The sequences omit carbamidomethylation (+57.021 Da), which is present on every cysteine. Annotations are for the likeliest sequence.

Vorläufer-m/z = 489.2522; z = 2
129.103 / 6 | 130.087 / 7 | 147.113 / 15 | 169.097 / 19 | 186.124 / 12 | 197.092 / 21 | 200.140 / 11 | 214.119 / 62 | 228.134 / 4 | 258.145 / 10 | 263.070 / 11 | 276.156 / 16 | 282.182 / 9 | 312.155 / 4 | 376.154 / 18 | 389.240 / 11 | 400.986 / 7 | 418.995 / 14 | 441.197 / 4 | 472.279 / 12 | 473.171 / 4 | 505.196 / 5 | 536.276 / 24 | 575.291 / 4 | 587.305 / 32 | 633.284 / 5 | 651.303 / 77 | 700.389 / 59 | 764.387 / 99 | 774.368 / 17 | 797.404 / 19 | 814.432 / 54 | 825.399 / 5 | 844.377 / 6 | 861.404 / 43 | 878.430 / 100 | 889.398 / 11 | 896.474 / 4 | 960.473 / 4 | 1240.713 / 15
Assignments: {"147.113": "y1+", "276.156": "y2+", "389.240": "y3+", "536.276": "y4+", "651.303": "y5+", "764.387": "y6+", "878.430": "y7+", "214.119": "b2+", "129.103": "y1-H2O+", "130.087": "y1-NH3+", "258.145": "y2-H2O+", "472.279": "y4-CH4SO+", "587.305": "y5-CH4SO+", "700.389": "y6-CH4SO+", "814.432": "y7-CH4SO+", "861.404": "y7-NH3+", "197.092": "b2-NH3+", "186.124": "a2+", "200.140": "internal NI-CO", "228.134": "internal NI", "263.070": "internal DM(+15.99)", "376.154": "internal IDM(+15.99)", "505.196": "internal DM(+15.99)IE"}
Proposed peptide: VNIDM(+15.99)IEK
Confidence in the match: firm
Other candidates: none
PTMs: oxidation on M5
Formula: C41H72N10O15S
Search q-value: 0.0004
Species: Trichoplusia ni
Observed mass: 976.490 Da
Order not fixed by the main ion series: none

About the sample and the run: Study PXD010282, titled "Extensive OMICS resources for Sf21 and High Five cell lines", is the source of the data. The study covers Spodoptera frugiperda and Trichoplusia ni. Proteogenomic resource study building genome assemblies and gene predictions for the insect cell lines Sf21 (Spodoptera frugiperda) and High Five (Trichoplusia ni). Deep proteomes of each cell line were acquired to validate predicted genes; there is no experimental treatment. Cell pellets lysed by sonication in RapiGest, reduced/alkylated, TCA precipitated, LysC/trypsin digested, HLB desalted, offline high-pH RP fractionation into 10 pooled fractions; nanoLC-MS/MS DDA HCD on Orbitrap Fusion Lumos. Proteolytic enzyme: trypsin. Where isotope peaks gave a fragment's charge, it was converted to its singly charged m/z.